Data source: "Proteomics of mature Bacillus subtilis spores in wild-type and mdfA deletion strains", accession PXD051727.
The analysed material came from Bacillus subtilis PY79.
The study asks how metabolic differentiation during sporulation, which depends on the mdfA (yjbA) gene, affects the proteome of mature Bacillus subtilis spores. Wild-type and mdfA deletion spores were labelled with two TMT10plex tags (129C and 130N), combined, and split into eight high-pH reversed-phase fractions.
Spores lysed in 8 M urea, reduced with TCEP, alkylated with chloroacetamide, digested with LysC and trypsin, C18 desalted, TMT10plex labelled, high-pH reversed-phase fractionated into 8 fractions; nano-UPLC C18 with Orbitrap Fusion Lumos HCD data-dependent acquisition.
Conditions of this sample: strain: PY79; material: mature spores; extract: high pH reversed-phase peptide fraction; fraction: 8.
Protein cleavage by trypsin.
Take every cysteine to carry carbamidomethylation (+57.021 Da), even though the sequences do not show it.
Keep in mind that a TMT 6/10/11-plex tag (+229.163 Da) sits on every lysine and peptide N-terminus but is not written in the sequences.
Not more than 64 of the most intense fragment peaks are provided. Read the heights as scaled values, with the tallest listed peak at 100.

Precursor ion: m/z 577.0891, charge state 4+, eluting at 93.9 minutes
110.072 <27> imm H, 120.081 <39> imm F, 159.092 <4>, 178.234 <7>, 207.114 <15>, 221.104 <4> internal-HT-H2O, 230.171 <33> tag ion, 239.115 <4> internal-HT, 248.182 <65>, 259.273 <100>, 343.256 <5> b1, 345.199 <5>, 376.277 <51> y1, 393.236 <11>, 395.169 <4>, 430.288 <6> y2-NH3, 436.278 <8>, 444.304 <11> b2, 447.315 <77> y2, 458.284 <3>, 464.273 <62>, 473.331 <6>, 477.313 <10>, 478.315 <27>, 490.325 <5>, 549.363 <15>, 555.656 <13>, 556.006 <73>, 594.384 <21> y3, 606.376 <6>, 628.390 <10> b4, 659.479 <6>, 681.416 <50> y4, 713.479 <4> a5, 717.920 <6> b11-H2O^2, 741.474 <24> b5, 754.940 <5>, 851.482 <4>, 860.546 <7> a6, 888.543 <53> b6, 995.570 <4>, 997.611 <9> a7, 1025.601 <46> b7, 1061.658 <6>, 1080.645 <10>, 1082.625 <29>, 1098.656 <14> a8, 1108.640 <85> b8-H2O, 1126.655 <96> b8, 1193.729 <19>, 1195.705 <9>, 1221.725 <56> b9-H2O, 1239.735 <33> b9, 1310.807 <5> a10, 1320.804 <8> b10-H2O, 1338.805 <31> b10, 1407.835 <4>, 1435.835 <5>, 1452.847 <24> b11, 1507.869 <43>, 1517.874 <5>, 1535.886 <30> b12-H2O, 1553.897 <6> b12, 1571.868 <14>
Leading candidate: LTPSLFHTIVNTASFAK
Match probability: 99%
PTMs: only the fixed ones; Molecular formula: C102[13C]8H175N23[15N]2O28; Precursor mass error: +1.1 ppm; Cleavages seen: 15 of 16; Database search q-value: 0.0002; Organism: Bacillus subtilis; Order not shown by the fragments: P3-S4